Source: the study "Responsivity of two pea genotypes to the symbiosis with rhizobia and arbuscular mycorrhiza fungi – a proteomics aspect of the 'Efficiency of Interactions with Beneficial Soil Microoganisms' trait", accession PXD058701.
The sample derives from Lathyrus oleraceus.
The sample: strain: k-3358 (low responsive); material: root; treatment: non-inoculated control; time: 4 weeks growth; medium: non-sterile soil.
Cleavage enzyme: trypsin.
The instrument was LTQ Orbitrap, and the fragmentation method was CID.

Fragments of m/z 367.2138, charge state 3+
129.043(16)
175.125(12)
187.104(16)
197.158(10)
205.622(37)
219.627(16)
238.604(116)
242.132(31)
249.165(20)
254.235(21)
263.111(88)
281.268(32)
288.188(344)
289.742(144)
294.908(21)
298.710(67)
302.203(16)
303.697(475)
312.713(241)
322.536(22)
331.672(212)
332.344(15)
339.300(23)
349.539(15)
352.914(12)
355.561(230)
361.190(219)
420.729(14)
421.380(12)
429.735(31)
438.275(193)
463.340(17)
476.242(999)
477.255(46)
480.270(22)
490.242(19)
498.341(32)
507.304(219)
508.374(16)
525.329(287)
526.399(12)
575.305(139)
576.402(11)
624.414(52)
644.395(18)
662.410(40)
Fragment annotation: 175.125 y1, 361.190 y2, 476.242 y3, 575.305 y4, 331.672 y5^2, 429.735 y7^2, 525.329 b5, 624.414 b6, 312.713 b6^2, 420.729 y7-18^2, 477.255 y8-18^2, 303.697 b6-18^2
Candidate peptides: {"KLPVSVDWR": 0.95}
Molecular formula: C51H82N14O13 | Matched intensity: 59% | Observed mass: 1098.620 Da | Order taken from the database: K1-L2, P3-V4